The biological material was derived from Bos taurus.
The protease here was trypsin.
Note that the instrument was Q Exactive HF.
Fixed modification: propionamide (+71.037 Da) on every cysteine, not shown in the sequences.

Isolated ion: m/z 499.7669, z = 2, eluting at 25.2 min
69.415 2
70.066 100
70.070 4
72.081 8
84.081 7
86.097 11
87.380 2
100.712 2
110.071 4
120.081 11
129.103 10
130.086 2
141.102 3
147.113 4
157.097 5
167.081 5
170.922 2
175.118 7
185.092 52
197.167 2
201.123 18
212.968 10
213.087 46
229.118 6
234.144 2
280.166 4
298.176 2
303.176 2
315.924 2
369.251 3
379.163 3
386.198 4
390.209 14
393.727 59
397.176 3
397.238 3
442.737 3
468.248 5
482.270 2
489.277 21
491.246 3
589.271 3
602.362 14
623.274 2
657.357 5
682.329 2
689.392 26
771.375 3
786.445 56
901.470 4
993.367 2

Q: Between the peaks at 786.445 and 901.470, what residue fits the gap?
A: The gap amounts to 115.025; the matching residue is aspartate (D) at residue mass 115.027.

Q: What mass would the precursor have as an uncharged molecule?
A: It comes to 997.519 Da, via (m/z − 1.00728) × 2.

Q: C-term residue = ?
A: Arginine, written R.

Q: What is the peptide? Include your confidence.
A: PDPSLVSQR
Assignment confidence: 0.99
Lower-ranked matches: none

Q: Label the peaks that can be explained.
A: 70.066 (immonium P), 393.727 (y7²⁺), 786.445 (y7), 185.092 (a2), 213.087 (b2), 689.392 (y6), 489.277 (y4), 201.123 (internal SL), 602.362 (y5), 390.209 (y3), 86.097 (immonium L/I), 72.081 (immonium V), 175.118 (y1), 280.166 (internal PSL-H2O), 901.470 (y8), 379.163 (b4-H2O), 298.176 (internal PSL), 303.176 (y2)

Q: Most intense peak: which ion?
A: The peak at m/z 70.066 is the ion immonium P, which here means the immonium ion of proline.

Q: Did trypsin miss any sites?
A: The peptide contains none.